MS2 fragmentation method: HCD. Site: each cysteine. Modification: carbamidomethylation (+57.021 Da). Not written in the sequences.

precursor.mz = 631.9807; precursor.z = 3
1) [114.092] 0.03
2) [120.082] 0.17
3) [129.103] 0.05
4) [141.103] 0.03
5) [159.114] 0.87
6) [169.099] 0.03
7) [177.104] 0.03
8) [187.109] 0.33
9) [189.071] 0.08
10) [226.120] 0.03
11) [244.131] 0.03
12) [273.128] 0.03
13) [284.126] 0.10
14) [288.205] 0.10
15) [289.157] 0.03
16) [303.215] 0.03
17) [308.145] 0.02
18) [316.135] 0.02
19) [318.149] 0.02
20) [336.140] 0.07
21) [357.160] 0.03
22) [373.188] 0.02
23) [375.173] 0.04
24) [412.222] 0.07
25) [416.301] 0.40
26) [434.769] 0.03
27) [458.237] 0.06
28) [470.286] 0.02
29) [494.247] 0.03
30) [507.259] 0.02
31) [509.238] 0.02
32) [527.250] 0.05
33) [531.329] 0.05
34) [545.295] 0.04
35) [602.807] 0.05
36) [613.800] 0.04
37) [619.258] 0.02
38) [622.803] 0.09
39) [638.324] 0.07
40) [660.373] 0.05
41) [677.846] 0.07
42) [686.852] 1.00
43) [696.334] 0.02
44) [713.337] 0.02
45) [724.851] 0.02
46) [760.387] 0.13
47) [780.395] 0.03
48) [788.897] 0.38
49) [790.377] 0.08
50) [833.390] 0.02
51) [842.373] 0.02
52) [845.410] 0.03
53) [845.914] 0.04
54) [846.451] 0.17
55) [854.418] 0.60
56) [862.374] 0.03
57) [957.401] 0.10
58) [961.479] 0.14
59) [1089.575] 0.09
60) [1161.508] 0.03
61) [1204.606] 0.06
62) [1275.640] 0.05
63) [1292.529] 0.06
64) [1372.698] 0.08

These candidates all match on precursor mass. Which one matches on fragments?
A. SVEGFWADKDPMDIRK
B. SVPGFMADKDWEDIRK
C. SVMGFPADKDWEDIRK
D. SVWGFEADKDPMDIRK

C. Matched b and y ion counts: 5 for A, 14 for B, 20 for C and 6 for D.

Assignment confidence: firm, 99%
Peak assignments: y2 303.22; y3 416.30; y4 531.33; y5 660.37; y6 846.45; y7 961.48; y8 1089.58; y8²⁺ 545.30; y9 1204.61; y9²⁺ 602.81; y10 1275.64; y10²⁺ 638.32; y11 1372.70; y11²⁺ 686.85; y12²⁺ 760.39; y13²⁺ 788.90; y14²⁺ 854.42; b2 187.11; b3 318.15; b4 375.17; y1-H2O 129.10; y11-H2O²⁺ 677.85; y14-H2O²⁺ 845.41; b2-H2O 169.10; b4-H2O 357.16; a2 159.11; internal MG 189.07; internal DK 244.13; internal PAD 284.13; internal MGF 336.14; internal GFPA 373.19; internal PADK 412.22; internal PADKD 527.25; F immonium 120.08; y14-H2O²⁺ M+1 845.91